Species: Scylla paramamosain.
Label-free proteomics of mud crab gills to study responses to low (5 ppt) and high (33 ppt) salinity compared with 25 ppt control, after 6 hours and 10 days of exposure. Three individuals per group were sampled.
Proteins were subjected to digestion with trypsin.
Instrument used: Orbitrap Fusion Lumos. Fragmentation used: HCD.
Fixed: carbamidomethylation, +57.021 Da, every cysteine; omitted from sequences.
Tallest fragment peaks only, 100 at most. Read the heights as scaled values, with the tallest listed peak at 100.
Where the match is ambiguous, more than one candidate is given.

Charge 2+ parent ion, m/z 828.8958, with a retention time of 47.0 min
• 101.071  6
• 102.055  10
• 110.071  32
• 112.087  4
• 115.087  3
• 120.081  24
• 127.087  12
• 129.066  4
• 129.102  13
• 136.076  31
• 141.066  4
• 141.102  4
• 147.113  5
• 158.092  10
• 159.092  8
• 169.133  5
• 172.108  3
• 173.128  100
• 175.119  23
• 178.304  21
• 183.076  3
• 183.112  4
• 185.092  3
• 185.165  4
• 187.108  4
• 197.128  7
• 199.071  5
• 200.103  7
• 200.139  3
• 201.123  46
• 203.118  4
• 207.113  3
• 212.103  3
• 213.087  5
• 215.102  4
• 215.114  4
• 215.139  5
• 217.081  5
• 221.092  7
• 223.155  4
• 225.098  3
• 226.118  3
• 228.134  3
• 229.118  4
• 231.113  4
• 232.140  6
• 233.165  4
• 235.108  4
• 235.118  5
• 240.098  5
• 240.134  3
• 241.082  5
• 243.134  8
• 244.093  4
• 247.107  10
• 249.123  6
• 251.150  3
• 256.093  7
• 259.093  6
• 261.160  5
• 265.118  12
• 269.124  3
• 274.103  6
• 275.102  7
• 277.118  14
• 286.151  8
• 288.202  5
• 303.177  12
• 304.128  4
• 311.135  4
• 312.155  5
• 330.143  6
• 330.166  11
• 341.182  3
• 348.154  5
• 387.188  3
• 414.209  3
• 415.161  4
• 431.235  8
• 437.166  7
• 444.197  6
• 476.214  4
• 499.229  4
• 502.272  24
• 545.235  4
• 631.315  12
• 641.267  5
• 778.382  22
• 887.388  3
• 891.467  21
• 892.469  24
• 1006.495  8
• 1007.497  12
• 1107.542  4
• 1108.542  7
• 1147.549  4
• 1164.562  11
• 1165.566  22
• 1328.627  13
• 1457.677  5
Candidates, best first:
1. SLEYGTDIFEAQAGR 99%
Chemical formula: C72H109N19O26; Precursor mass error: -1.2 ppm; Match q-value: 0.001; Source protein: Adenine phosphoribosyltransferase (O3P69_006811, A0AAW0U1Y5); Species: Scylla paramamosain; Peptide ends: one end was not made by the enzyme; Stretches of unproven order: S1-L2
Fragment annotation:
a2	173.128
b2	201.123
imm. Y	136.076
y5	502.272
imm. F	120.081
y8 isotope	892.469
y1	175.119
y7	778.382
y8	891.467
int FE	277.118
y6	631.315
y3	303.177
y11	1164.562
b3	330.166
imm. E	102.055
y1-NH3	158.092
y9	1006.495
y3-NH3	286.151
int LE	243.134
y4	431.235
int YG	221.092
int GTD-H2O	256.093
int AQ	200.103
int YGTD	437.166
y2	232.140
int FE-CO	249.123
imm. Q	101.071
int GTD	274.103
int FEA-H2O	330.143
int IF	261.160
int FEA	348.154
int TD-H2O	199.071
int LE-CO	215.139
int TD	217.081
b3-H2O	312.155
int DI	229.118
b2-H2O	183.112
int IF-CO	233.165
imm. R-NH3	112.087
int AG	129.066
y10	1107.542
y2-NH3	215.114
int FEAQ	476.214
int GTDI	387.188
y4-NH3	414.209
int AQ-CO	172.108